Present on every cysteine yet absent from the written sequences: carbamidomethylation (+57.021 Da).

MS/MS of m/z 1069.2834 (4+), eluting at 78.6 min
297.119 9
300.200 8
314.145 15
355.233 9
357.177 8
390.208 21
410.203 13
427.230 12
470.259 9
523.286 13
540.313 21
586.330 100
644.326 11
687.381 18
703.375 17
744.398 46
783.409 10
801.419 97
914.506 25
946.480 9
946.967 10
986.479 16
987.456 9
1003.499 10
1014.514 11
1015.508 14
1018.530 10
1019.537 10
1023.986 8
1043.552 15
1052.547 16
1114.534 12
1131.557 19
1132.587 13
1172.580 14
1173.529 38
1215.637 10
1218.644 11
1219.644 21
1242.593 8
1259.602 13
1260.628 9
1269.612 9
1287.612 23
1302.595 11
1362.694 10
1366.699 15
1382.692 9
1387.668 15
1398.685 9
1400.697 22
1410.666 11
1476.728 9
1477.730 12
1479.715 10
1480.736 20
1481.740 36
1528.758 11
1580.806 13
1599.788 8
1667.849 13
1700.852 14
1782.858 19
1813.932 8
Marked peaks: [(390.208, "y3"), (586.330, "y5"), (687.381, "y6"), (744.398, "y7"), (801.419, "y8"), (914.506, "y9"), (1043.552, "y10"), (1172.580, "y11"), (1287.612, "y12"), (1400.697, "y13"), (1528.758, "y14"), (1599.788, "y15"), (1700.852, "y16"), (1813.932, "y17"), (314.145, "b3"), (427.230, "b4"), (540.313, "b5"), (703.375, "b6"), (1003.499, "b8"), (1131.557, "b9"), (1259.602, "b11"), (1387.668, "b12"), (783.409, "y8-H2O"), (1269.612, "y12-H2O"), (1382.692, "y13-H2O"), (297.119, "b3-NH3"), (410.203, "b4-NH3"), (523.286, "b5-NH3"), (986.479, "b8-NH3"), (1114.534, "b9-NH3"), (1242.593, "b11-NH3"), (355.233, "internal QII"), (357.177, "internal QLD")]
Peptide call: QGQIIYNWQGAQSTQDEVAASAILTAQLDEELGGTPVQSR via the M+1 peak (90%)
Modifications: none
Matched intensity: 62%
Bonds covered: 22 of 39
Precursor neutral mass: 4273.104 Da (M+1 peak)
Order not fixed by the main ion series: Q1-Q3, N7-W8, G10-A11, S13-I23, P36-V37, Q38-R40

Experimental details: The origin of the sample is Homo sapiens. The sample: strain: HCA2-hTert; material: primary fibroblasts; genotype: ATG7 knockout; treatment: heavy SILAC labeling (13C6 Arg, 13C6 Lys); time: 2 days of labeling; medium: SILAC MEM with 15% dialyzed FBS; setting: confluent quiescent culture. The proteins had been digested by trypsin. These are HCD spectra.